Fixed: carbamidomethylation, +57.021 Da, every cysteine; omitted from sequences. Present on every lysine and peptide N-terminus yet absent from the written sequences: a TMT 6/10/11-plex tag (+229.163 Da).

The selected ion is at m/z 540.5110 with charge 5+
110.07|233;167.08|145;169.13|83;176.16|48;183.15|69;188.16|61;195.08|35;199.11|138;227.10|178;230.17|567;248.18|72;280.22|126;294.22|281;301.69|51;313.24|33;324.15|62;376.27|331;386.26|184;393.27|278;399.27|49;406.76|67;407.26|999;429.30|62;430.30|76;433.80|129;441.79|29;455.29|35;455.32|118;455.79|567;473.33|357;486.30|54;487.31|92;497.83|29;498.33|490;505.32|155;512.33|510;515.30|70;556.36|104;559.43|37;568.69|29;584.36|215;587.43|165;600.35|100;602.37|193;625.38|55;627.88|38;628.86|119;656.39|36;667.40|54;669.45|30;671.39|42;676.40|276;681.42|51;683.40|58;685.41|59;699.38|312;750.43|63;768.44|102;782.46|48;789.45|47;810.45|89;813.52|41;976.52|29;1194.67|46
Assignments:
  199.11 internal PE-CO
  227.10 internal PE
  230.17 tag ion
  294.22 b1(2+)
  301.69 y3(2+)
  324.15 internal PEP
  376.27 y1
  407.26 b3(2+)
  455.32 internal PK
  455.79 b4(2+)
  487.31 y2-H2O
  505.32 y2
  512.33 b5(2+)
  559.43 a1
  568.69 b9(3+)
  584.36 y3-H2O
  587.43 b1
  602.37 y3
  625.38 b7(2+)
  627.88 y7-H3PO4(2+)
  671.39 y4-H3PO4
  676.40 y8-H3PO4(2+)
  768.44 y5-H3PO4
  789.45 y10-H3PO4(2+)
  810.45 internal PEPKE
  813.52 b3
Rank 1: KPEPIPEPKEPS(+79.97)PEK
Probability correct: 99%
Other possibilities: none
Modifications: phosphorylation on S12; Precursor mass error: +0.8 ppm; Explained intensity: 58%; Backbone bonds with an ion: 9 of 14; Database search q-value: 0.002; Neutral mass: 2697.519 Da; Order taken from the database: P2-E3, P6-E7, P8-K9, E10-S12

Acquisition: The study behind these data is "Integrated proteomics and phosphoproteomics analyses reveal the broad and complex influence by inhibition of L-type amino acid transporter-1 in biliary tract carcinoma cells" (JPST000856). Sample from Homo sapiens. Conditions of this sample: strain: KKU-213; material: biliary tract cancer cells; extract: IMAC phosphopeptide enrichment. Cleavage enzyme: trypsin. Acquired on Q Exactive.